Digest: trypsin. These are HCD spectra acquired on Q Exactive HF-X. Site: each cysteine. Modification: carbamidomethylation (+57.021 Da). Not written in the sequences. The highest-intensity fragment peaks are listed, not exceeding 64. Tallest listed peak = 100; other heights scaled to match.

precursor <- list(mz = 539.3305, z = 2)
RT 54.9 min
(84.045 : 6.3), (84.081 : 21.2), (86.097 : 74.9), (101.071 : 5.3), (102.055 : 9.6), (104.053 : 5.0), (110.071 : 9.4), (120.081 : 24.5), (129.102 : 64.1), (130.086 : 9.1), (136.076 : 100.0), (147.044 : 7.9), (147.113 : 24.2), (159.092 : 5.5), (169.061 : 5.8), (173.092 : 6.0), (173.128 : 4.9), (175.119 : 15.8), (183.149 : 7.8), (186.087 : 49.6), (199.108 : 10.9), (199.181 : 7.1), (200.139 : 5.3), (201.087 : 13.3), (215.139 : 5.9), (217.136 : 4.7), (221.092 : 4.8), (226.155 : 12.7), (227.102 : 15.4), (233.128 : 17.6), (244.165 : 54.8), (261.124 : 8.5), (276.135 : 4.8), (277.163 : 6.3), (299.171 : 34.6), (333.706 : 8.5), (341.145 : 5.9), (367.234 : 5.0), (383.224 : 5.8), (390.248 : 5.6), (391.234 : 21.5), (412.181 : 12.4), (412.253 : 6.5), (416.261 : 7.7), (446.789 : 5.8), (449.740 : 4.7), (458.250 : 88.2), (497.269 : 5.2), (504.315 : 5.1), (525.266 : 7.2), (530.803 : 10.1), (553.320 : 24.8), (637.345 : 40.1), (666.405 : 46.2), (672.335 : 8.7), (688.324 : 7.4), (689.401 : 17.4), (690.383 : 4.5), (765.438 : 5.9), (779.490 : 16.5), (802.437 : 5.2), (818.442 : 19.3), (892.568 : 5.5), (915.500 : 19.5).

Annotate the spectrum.
84.045 is immonium Q-NH3, 86.097 is immonium L/I, 101.071 is immonium Q, 110.071 is immonium H, 169.061 is b2-NH3, 175.119 is y1, 186.087 is b2, 277.163 is y4 2+, 299.171 is b3, 333.706 is y5 2+, 390.248 is y6 2+, 412.253 is b4, 416.261 is y3, 446.789 is y7 2+, 553.320 is y4, 666.405 is y5, 779.490 is y6, 892.568 is y7

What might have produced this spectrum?
ANLILHQLR
Assignment confidence: 0.99
Lower-ranked matches: n/a

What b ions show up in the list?
b2, b3 and b4.

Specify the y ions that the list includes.
y1, y3, y4, y5, y6 and y7.

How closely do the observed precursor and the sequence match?
Since the calculated m/z is 539.3300, the error works out to +0.9 ppm.

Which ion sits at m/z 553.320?
Peak at m/z 553.320, assigned y4: the last 4 residues (HQLR), charge 1+.